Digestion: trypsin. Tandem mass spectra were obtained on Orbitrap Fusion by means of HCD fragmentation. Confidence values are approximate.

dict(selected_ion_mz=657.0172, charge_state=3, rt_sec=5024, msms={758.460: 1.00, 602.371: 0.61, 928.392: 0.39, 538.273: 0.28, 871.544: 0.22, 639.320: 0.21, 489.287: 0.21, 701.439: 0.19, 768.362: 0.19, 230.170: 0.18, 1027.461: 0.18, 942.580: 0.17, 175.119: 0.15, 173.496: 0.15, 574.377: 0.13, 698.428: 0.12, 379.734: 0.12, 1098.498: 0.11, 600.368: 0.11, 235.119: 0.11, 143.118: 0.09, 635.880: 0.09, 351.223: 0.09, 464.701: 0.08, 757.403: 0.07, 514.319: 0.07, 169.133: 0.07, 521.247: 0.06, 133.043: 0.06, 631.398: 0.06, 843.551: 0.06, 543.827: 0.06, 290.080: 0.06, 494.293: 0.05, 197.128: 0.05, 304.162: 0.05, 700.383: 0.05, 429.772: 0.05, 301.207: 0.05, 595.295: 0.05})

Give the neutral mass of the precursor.
1968.030 Da [(m/z − 1.00728) × 3].

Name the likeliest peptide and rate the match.
(+229.16)-TTGLVGLAVC(+57.02)ETPHER, 0.99

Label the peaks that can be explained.
133.043 Imm-C(cam)
175.119 y(1)
230.170 intact tag
235.119 PH internal
290.080 C(+57.02)E internal
304.162 y(2)
464.701 y(7)^2
489.287 b(3)
521.247 y(4)-NH3
538.273 y(4)
574.377 a(4)
602.371 b(4)
639.320 y(5)
701.439 b(5)
758.460 b(6)
768.362 y(6)
843.551 a(7)
871.544 b(7)
928.392 y(7)
942.580 b(8)
1027.461 y(8)
1098.498 y(9)

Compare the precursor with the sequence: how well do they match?
By calculation the m/z is 657.0173, which means an error of -0.2 ppm.

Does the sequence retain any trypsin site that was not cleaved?
None were missed.

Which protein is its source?
NADH dehydrogenase [ubiquinone] 1 alpha subcomplex subunit 5 (A0A8D0XSP9), residues 11 to 26 (shared; other genes: 1).

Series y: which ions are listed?
y1, y2, y4, y5, y6, y7, y8 and y9.